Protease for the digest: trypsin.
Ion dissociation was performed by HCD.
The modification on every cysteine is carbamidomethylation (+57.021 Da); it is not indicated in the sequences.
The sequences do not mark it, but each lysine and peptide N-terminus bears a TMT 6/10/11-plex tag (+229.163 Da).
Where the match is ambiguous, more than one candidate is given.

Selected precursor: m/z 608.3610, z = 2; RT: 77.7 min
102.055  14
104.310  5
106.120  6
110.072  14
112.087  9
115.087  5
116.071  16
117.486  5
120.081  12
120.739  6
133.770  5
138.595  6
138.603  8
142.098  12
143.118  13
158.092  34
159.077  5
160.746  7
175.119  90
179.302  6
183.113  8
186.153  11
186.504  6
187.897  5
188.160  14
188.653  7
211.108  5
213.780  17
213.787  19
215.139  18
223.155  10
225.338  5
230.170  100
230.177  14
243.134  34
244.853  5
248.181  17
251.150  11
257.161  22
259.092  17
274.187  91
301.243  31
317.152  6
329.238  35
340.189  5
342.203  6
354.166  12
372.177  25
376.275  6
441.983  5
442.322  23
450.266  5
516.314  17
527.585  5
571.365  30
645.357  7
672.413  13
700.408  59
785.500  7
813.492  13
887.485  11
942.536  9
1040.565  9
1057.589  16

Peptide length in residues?
It has 8 residues.

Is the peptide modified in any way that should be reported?
No reportable modification.

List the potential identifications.
VIEELEVR
How sure: 99%

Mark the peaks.
whole tag (230.17); y2 (274.19); y1 (175.12); b4 (700.41); b1 (329.24); y1-NH3 (158.09); int. IE (243.13); a1 (301.24); b3 (571.37); int. IEE (372.18); b2 (442.32); y2-NH3 (257.16); int. IE-CO (215.14); y4 (516.31); int. EE (259.09); imm E (102.06); a4 (672.41); b5 (813.49); int. IEE-H2O (354.17); y7 (887.49); b6 (942.54); imm R-NH3 (112.09); a5 (785.50); y5 (645.36); int. LEV (342.20)